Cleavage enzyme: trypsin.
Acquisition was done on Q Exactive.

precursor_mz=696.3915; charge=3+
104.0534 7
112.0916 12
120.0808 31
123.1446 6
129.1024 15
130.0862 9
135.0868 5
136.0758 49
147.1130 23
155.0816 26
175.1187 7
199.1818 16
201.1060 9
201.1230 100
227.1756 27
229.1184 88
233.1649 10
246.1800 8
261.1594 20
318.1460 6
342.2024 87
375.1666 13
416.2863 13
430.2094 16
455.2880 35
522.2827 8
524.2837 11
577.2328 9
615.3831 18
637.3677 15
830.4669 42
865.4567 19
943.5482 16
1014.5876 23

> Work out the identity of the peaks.
y1 +K (147.1130) | y2 +V (246.1800) | y4 +GL (416.2863) | y6 +AQ (615.3831) | y8 +SQ (830.4669) | y9 +L (943.5482) | y10 +A (1014.5876) | b2 +DI (229.1184) | b3 +I (342.2024) | b4 +I (455.2880) | y1-H2O (129.1024) | y1-NH3 (130.0862) | a2 (201.1230) | int. PG (155.0816) | int. II-CO (199.1818) | int. II (227.1756) | int. PGY (318.1460) | int. PGYG (375.1666) | imm M (104.0534) | imm Y (136.0758)

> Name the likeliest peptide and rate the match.
DIIIIPGYGMALSQAQGLVK - high, 99%